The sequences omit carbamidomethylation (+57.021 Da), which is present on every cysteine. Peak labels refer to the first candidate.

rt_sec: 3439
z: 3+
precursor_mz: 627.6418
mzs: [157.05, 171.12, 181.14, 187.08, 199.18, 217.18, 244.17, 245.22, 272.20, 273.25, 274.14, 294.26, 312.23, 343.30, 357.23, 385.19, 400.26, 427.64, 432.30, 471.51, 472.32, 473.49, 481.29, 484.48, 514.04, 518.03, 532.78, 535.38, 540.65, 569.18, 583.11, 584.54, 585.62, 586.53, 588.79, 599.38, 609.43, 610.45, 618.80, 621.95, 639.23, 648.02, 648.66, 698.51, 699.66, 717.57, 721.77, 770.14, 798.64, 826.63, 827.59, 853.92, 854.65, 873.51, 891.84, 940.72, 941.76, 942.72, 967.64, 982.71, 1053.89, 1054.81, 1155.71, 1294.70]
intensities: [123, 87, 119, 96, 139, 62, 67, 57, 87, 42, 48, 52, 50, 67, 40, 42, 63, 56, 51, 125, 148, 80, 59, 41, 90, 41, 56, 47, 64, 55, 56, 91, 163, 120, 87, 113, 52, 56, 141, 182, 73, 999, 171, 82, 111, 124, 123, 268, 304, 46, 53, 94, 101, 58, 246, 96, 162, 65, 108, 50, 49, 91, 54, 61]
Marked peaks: 717.57 = y(6); 967.64 = y(8); 484.48 = y(8)(2+); 599.38 = y(10)(2+); 1294.70 = y(11); 648.02 = y(11)(2+); 721.77 = y(12)(2+); 770.14 = y(13)(2+); 798.64 = y(14)(2+); 891.84 = y(16)(2+); 583.11 = b(11)(2+); 584.54 = y(5)-H2O; 157.05 = b(2) or y(1)-H2O; 853.92 = b(16)(2+) or y(15)-H2O(2+); 621.95 = prec-H2O(3+)
Suggested sequence: VGEGPFPTELHDEIGQR (99%)
Chemical formula: C82H125N23O28
Theoretical neutral mass: 1879.9064 Da
Precursor error: -1.5 ppm
Explained intensity: 43%
Protein match: Adenylosuccinate synthetase (purA, B7L289)
Protein positions: 273-289
Measured neutral mass: 1879.904 Da
Residues the ladder does not order: G2-E3, T8-E9, L10-H11, D12-R17

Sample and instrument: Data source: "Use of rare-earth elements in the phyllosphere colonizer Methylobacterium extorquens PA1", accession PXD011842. The sample was taken from Methylorubrum extorquens PA1. Conditions of this sample: strain: PA1; material: bacterial cells. The digesting enzyme was trypsin. The instrument was Orbitrap Fusion, and the fragmentation method was HCD. Fragment masses are of low resolution, good to about 0.5 m/z.